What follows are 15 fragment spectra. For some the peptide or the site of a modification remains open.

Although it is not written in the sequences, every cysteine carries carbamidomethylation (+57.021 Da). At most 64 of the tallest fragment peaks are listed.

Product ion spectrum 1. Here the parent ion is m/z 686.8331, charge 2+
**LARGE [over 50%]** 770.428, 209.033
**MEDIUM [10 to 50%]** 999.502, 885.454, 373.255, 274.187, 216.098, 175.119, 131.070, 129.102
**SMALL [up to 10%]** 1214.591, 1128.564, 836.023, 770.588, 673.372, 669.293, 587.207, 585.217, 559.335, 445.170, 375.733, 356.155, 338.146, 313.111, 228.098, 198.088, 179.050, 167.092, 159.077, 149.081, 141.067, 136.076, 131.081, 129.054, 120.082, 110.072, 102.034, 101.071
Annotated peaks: none made
Leading candidate: no confident match

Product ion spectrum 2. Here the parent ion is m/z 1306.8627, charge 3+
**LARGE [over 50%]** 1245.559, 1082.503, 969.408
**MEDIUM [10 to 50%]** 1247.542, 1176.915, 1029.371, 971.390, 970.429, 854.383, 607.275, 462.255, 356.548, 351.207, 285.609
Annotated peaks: none made
Leading candidate: unassigned

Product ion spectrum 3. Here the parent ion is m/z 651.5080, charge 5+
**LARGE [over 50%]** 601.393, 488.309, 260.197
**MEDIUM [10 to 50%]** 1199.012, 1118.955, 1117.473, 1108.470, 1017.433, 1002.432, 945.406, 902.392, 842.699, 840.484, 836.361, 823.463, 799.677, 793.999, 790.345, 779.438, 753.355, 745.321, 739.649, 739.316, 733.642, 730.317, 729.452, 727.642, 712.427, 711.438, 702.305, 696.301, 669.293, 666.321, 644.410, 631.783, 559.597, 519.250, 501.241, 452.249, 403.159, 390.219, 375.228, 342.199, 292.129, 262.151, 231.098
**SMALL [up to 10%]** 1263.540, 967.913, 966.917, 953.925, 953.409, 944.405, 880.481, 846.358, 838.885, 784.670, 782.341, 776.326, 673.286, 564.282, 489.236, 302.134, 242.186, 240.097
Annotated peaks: none made
Leading candidate: unknown

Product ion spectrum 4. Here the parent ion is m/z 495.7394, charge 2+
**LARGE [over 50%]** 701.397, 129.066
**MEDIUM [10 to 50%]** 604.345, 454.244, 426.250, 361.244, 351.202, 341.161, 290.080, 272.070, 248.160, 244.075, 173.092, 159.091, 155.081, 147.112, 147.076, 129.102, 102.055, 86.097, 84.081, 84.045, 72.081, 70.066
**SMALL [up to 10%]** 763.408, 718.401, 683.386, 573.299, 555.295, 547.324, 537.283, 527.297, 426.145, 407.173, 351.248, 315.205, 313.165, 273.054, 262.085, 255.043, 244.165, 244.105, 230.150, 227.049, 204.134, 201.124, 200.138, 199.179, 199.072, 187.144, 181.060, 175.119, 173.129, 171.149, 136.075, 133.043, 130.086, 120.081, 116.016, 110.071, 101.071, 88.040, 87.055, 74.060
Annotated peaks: 147.112 (y1 +K) | 248.160 (y2 +T) | 361.244 (y3 +L) | 547.324 (y4 +W) | 604.345 (y5 +G) | 701.397 (y6 +P) | 351.202 (y6^2) | 290.080 (b2 +EC) | 129.102 (y1-18) | 130.086 (y1-17) | 230.150 (y2-18) | 683.386 (y6-18) | 272.070 (b2-18) | 426.145 (b4-18) | 102.055 (a1) | 262.085 (a2) | 155.081 (internal PG) | 244.105 (internal GW) | 341.161 (internal PGW) | 454.244 (internal PGWL) | 555.295 (internal PGWLT) | 70.066 (imm(P)) | 74.060 (imm(T)) | 84.045 (imm(E-18)) | 84.081 (imm(K-17)) | 86.097 (imm(L/I)) | 133.043 (imm(C(cam))) | 159.091 (imm(W))
Leading candidate: ECPGWLTK, 99%
Bonds covered: 6 of 7

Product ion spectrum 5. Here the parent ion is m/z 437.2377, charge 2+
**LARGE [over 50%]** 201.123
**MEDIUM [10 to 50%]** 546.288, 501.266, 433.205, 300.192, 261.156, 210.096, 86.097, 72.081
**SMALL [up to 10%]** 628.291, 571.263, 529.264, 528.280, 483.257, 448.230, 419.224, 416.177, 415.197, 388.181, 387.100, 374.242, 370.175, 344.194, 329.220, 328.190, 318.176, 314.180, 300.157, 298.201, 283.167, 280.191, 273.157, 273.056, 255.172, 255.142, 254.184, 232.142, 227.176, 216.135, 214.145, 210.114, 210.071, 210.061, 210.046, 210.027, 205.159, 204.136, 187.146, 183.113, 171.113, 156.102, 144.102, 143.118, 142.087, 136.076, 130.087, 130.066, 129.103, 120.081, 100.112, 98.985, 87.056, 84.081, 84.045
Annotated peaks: none made
Leading candidate: not identified

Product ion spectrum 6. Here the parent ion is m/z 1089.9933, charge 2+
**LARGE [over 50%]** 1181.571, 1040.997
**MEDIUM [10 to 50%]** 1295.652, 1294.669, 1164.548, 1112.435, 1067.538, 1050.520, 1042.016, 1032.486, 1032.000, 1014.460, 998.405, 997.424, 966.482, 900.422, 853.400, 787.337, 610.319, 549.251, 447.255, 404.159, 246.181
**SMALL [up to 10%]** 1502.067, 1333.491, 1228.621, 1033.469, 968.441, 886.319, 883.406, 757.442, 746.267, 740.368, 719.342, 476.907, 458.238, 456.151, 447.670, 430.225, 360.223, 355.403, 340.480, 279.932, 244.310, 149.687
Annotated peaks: 246.181 (y2 +VK) | 360.223 (y3 +N) | 447.255 (y4 +S) | 610.319 (y5 +Y) | 853.400 (y7 +NE) | 966.482 (y8 +L) | 1067.538 (y9 +T) | 1181.571 (y10 +N) | 1294.669 (y11 +I) | 404.159 (b3 +KCD) | 998.405 (b8) | 1112.435 (b9 +N) | 430.225 (y4-17) | 1050.520 (y9-17) | 1164.548 (y10-17) | 787.337 (b7-98) | 900.422 (b8-98) | 1014.460 (b9-98) | 1228.621 (b11-98) | 1040.997 (prec-98^2) | 1295.652 (y11 isotope)
Leading candidate: KCDSS(ph)NLINTLNEYSNVK, 50%; or KCDS(ph)SNLINTLNEYSNVK, 50%
These differ only in where the modification sits.

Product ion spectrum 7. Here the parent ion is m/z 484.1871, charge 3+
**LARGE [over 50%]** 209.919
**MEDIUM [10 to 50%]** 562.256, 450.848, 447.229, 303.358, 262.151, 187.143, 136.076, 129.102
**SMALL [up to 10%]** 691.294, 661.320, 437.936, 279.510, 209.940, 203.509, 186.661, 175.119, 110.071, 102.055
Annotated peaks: none made
Leading candidate: no peptide assigned

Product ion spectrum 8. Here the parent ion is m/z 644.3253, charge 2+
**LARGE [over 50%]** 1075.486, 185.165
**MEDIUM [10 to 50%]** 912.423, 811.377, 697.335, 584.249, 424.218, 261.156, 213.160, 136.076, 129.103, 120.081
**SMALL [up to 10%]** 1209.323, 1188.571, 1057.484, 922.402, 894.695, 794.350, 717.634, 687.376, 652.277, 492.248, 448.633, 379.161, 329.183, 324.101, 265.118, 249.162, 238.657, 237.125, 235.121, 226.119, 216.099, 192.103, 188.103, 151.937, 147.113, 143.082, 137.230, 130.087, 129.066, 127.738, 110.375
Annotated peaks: 147.113 (y1 +K) | 261.156 (y2 +N) | 424.218 (y3 +Y) | 584.249 (y4 +C) | 697.335 (y5 +L) | 811.377 (y6 +N) | 912.423 (y7 +T) | 1075.486 (y8 +Y) | 1188.571 (y9 +I) | 213.160 (b2 +VI) | 129.103 (y1-18) | 130.087 (y1-17) | 794.350 (y6-17) | 1057.484 (y8-18) | 687.376 (b6-17) | 185.165 (a2) | 188.103 (internal TN-28) | 216.099 (internal TN) | 237.125 (internal YT-28) | 265.118 (internal YT) | 324.101 (internal CY) | 329.183 (internal TNL) | 379.161 (internal YTN) | 492.248 (internal IYTN) | 136.076 (imm(Y))
Leading candidate: VIYTNLCYNK, 99%
Bonds covered: 9 of 9

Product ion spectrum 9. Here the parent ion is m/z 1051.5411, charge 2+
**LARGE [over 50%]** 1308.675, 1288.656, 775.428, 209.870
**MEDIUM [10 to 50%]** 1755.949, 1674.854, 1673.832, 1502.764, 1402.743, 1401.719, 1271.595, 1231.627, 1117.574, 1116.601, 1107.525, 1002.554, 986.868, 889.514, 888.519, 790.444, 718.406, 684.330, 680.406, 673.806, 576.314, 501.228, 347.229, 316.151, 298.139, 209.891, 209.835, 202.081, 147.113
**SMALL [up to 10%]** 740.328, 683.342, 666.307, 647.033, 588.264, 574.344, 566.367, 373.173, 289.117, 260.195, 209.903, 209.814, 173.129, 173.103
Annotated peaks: 147.113 (y1 +K) | 260.195 (y2 +I) | 347.229 (y3 +S) | 574.344 (y5 +NI) | 718.406 (y7 +GS) | 775.428 (y8 +G) | 888.519 (y9 +I) | 1002.554 (y10 +N) | 1117.574 (y11 +N(deam)) | 1231.627 (y12 +N) | 1288.656 (y13 +G) | 1401.719 (y14 +L) | 1502.764 (y15 +T) | 1673.832 (y17 +GN) | 316.151 (b3 +ISD) | 1271.595 (y13-17) | 298.139 (b3-18) | 683.342 (b7-18) | 684.330 (b7-17) | 173.129 (a2) | 202.081 (internal SN) | 373.173 (internal SDIG) | 1402.743 (y14 isotope) | 1674.854 (y17 isotope)
Leading candidate: ISDIGNTLGNN(deam)NIGGSNISIK, 65%; or ISDIGNTLGN(deam)NNIGGSNISIK, 30%
These differ only in where the modification sits.

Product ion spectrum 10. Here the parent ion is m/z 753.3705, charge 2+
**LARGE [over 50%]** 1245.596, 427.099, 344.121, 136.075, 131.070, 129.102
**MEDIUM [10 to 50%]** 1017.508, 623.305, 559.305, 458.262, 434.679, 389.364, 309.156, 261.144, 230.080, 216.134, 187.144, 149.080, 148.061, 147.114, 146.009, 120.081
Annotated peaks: none made
Leading candidate: no confident match

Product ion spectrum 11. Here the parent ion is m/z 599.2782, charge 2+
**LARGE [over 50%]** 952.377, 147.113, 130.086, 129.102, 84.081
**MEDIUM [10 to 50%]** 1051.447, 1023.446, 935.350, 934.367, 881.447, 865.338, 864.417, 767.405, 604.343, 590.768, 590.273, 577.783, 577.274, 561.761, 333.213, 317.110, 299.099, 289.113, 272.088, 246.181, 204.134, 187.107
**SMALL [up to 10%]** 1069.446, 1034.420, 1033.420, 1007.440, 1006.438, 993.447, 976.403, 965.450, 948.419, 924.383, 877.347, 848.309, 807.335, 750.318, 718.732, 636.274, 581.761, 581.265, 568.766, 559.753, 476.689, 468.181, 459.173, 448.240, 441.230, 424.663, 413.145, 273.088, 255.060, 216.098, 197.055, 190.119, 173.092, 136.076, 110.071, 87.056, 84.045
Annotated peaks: none made
Leading candidate: none found

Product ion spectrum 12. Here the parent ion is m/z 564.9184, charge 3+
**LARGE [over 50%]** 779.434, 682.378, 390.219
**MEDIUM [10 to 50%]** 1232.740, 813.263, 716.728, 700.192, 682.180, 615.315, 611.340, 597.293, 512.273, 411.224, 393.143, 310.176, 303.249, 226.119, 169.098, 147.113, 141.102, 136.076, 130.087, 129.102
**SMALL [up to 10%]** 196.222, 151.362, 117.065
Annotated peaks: none made
Leading candidate: unassigned

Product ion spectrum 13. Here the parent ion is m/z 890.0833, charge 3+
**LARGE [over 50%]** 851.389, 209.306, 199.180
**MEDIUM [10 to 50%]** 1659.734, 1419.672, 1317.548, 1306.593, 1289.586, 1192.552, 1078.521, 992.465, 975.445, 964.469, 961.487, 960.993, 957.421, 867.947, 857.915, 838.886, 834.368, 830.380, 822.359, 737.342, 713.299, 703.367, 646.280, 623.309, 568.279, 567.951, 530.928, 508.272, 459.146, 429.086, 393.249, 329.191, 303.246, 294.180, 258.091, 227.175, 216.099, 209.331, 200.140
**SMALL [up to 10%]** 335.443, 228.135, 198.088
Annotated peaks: 294.180 (y2 +FK) | 393.249 (y3 +V) | 508.272 (y4 +D) | 623.309 (y5 +D) | 737.342 (y6 +N) | 851.389 (y7 +N) | 964.469 (y8 +I) | 1078.521 (y9 +N) | 1192.552 (y10 +N) | 1306.593 (y11 +N) | 1419.672 (y12 +I) | 838.886 (y14^2 +PC) | 227.175 (b2 +LI) | 992.465 (b9) | 834.368 (y7-17) | 1289.586 (y11-17) | 1659.734 (y14-17) | 830.380 (y14-17^2) | 975.445 (b9-17) | 199.180 (a2) | 198.088 (internal NT-18) | 200.140 (internal IN-28) | 216.099 (internal NT) | 228.135 (internal IN) | 258.091 (internal PC) | 459.146 (internal NNDD) | 713.299 (internal PCINNN)
Leading candidate: LIDNSSFNTPCINNNINNDDVFK, 99%
Bonds covered: 13 of 22

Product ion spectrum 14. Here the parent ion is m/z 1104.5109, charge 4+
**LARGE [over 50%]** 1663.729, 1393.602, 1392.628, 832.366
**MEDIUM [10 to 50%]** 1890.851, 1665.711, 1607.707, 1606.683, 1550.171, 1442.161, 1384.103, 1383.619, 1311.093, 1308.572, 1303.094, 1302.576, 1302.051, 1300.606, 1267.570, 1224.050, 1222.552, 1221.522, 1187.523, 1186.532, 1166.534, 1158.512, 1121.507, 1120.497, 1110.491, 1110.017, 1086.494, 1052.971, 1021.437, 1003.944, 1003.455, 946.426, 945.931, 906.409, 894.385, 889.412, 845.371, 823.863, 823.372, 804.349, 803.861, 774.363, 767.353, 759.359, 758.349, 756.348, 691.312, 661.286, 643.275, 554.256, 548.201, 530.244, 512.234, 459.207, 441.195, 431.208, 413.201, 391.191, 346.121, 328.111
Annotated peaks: 391.191 (y3 +TDR) | 554.256 (y4 +Y) | 691.312 (y5 +H) | 906.409 (y7 +NT) | 1021.437 (y8 +D) | 1120.497 (y9 +V) | 1221.522 (y10 +T) | 1308.572 (y11 +S) | 1606.683 (y14 +PSN) | 803.861 (y14^2) | 1663.729 (y15 +G) | 832.366 (y15^2) | 1890.851 (y17 +NI) | 945.931 (y17^2) | 1003.455 (y18^2 +D) | 1052.971 (y19^2 +V) | 1166.534 (y21^2 +NI) | 1224.050 (y22^2 +N(deam)) | 1267.570 (y23^2 +S) | 845.371 (y23^3) | 1311.093 (y24^2 +S) | 1392.628 (y25^2 +Y) | 1442.161 (y26^2 +V) | 346.121 (b3 +ETD) | 459.207 (b4 +I) | 530.244 (b5 +A) | 661.286 (b6 +M) | 774.363 (b7 +L) | 823.372 (y15-18^2) | 823.863 (y15-17^2) | 1302.051 (y24-18^2) | 1302.576 (y24-17^2) | 1383.619 (y25-18^2) | 1384.103 (y25-17^2) | 328.111 (b3-18) | 441.195 (b4-18) | 512.234 (b5-18) | 643.275 (b6-18) | 756.348 (b7-18) | 1086.494 (b10-17) | 1186.532 (b11-18) | 1187.523 (b11-17) | 1300.606 (b12-17) | 431.208 (a4) | 804.349 (y14^2 isotope) | 946.426 (y17^2 isotope) | 1003.944 (y18^2 isotope) | 1303.094 (y24-17^2 isotope) | 1607.707 (y14 isotope)
Leading candidate: ETDIAMLNNTTINTVYSSN(deam)NIVDNIGPSNSTVDNTHYTDR, 80%; or ETDIAMLNNTTINTVYSSNN(deam)IVDNIGPSNSTVDNTHYTDR, 20%
These differ only in where the modification sits.

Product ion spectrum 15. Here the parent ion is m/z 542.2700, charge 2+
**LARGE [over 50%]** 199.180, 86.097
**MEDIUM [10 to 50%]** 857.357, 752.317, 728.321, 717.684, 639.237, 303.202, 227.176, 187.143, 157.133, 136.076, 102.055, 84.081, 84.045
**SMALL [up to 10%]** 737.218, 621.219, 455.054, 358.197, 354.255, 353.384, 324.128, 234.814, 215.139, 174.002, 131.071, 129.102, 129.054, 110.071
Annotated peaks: none made
Leading candidate: unidentified

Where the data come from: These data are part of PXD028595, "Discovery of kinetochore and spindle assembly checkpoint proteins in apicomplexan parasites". Source organism: Plasmodium berghei anka. Instrument = Q Exactive HF.